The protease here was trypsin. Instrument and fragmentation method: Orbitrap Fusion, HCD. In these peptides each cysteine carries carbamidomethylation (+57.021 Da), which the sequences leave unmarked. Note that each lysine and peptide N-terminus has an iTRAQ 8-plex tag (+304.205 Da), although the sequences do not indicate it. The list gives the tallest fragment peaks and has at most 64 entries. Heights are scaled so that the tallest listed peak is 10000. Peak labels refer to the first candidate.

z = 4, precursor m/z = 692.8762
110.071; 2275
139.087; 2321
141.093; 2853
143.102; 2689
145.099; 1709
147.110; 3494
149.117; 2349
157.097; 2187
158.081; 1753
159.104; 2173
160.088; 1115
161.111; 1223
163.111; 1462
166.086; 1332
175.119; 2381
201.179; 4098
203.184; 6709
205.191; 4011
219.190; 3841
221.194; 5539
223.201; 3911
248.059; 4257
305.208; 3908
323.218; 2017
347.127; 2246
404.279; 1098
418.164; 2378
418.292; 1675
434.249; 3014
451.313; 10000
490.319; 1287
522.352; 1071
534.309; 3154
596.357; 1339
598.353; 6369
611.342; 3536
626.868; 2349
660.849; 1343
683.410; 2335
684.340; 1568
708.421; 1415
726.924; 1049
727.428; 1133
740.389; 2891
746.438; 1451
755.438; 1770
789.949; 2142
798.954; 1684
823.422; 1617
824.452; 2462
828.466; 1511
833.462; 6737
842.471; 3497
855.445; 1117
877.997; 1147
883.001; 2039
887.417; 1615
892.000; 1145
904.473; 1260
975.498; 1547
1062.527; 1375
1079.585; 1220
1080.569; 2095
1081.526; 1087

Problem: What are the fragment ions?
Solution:
* 451.313 = y1
* 611.342 = y2
* 740.389 = y3
* 887.417 = y4
* 418.292 = b1
* 490.319 = b3++
* 598.353 = b5++
* 626.868 = b6++
* 683.410 = b7++
* 726.924 = b8++
* 755.438 = b9++
* 798.954 = b10++
* 842.471 = b11++
* 892.000 = b12++
* 1079.585 = b15++
* 823.422 = y4-CH4SO
* 746.438 = b9-H2O++
* 789.949 = b10-H2O++
* 833.462 = b11-H2O++
* 883.001 = b12-H2O++
* 305.208 = whole tag
* 727.428 = b8++ isotope

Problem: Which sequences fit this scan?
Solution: LKETN(deam)GLSGSSVVM(ox)ECK
Match probability: 98%
Competing matches: n/a